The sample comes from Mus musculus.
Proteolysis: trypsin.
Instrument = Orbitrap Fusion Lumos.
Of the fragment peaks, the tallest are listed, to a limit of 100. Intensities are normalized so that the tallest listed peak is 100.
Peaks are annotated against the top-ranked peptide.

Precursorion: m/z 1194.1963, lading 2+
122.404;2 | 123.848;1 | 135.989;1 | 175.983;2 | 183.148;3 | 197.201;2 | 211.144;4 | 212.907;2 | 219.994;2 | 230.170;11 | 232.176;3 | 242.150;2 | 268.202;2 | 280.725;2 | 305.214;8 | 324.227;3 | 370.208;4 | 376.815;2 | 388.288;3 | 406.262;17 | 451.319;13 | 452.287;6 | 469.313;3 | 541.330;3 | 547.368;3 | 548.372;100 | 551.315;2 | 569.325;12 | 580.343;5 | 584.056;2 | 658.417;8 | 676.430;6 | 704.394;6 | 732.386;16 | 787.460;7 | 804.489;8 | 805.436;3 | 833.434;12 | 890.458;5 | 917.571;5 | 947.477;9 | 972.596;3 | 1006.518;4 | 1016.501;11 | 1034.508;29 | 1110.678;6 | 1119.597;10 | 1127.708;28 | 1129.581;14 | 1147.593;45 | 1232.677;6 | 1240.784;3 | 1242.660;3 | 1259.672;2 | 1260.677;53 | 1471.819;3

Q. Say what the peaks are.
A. 183.148 = internal IP-CO | 211.144 = internal IP | 242.150 = internal LQ | 305.214 = whole tag | 324.227 = internal LIP | 370.208 = internal LQQ | 406.262 = b1 | 451.319 = y1 | 452.287 = internal PLLQ | 541.330 = a2 | 548.372 = y2 | 551.315 = b2-H2O | 569.325 = b2 | 580.343 = internal PLLQQ | 658.417 = y3-H2O | 676.430 = y3 | 704.394 = a3 | 732.386 = b3 | 787.460 = y4-NH3 | 804.489 = y4 | 805.436 = a4 | 833.434 = b4 | 890.458 = b5 | 917.571 = y5 | 947.477 = b6 | 1006.518 = a7 | 1016.501 = b7-H2O | 1034.508 = b7 | 1110.678 = y7-NH3 | 1119.597 = a8 | 1127.708 = y7 | 1129.581 = b8-H2O | 1147.593 = b8 | 1232.677 = a9 | 1240.784 = y8 | 1242.660 = b9-H2O | 1260.677 = b9

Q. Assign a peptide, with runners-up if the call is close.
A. (+304.21)-TYYTGGSLIPLLQQPK(+304.21)
Posterior probability: 99%
Not ruled out: none found

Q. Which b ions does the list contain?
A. b1, b2, b3, b4, b5, b6, b7, b8 and b9.

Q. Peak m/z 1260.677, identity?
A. Assignment for m/z 1260.677: b9, i.e. the first 9 residues (TYYTGGSLI), charge 1+.

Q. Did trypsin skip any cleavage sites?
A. No, none.